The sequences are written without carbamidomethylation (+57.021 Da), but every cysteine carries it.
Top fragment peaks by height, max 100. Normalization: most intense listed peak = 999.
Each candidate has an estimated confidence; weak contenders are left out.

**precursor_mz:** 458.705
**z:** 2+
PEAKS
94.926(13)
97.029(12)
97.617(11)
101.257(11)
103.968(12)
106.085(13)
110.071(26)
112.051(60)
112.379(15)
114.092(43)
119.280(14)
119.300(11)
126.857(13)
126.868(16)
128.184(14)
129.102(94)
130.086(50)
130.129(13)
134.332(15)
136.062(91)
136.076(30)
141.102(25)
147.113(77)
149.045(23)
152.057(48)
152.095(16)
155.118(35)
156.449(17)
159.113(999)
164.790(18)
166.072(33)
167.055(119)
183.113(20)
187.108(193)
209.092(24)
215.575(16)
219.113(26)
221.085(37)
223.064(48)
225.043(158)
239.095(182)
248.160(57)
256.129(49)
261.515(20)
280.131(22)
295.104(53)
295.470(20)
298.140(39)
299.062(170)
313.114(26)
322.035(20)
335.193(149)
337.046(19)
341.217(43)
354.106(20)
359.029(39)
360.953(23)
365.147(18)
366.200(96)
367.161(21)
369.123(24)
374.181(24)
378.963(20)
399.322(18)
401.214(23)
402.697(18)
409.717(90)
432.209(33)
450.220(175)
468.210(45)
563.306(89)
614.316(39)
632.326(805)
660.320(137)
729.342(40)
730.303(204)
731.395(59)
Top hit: SVS[Phospho]IDSTK (confidence 99%)
Mods: phosphorylation on S3; Elemental formula: C34H62N9O18P; Monoisotopic mass: 915.3950 Da; Intensity explained: 60%; Stretches of unproven order: S1-V2
Matched peaks:
159.113 a2
632.326 y6-H3PO4
730.303 y6
187.108 b2
450.220 y4
335.193 y3
366.200 y7-H3PO4^2
129.102 y1-H2O
409.717 parent-H3PO4^2
563.306 y5
147.113 y1
731.395 y7-H3PO4
248.160 y2
130.086 y1-NH3
256.129 b3-H3PO4
432.209 y4-H2O
354.106 b3

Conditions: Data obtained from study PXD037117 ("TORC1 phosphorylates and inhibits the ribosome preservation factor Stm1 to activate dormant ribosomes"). Species in the dataset: Saccharomyces cerevisiae and Homo sapiens. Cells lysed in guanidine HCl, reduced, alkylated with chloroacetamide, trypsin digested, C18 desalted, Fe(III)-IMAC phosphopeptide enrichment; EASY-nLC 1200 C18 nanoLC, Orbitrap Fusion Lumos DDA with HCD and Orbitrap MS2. Sample conditions: extract: phosphopeptides (Fe(III)-IMAC enrichment). Measurements were performed with Orbitrap Fusion Lumos as the instrument.